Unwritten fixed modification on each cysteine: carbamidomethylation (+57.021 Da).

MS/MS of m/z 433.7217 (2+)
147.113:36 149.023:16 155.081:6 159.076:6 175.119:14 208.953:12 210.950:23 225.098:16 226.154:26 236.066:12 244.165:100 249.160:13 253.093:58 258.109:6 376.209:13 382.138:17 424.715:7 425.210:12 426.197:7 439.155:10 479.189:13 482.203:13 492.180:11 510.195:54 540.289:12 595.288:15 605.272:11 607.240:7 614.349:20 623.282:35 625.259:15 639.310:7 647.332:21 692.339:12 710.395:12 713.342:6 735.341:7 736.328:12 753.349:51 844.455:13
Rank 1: DHEGALPK, very strong
Modifications: none; Formula: C37H59N11O13; Theoretical neutral mass: 865.4294 Da; Error: -0.6 ppm; Intensity explained: 61%; Backbone bonds with an ion: 7 of 7
Identified fragments: y1+ (147.11), y2+ (244.17), y6+ (614.35), y7++ (376.21), b2+ (253.09), b3+ (382.14), b4+ (439.16), b5+ (510.20), b6+ (623.28), y2-H2O+ (226.15), b5-H2O+ (492.18), b6-H2O+ (605.27), a2+ (225.10), a5+ (482.20), a6+ (595.29), prec-H2O++ (424.72), prec-NH3++ (425.21), int(EGA) (258.11)

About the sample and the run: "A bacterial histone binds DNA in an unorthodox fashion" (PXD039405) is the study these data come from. For digestion, trypsin was used. MS/MS fragmentation: HCD.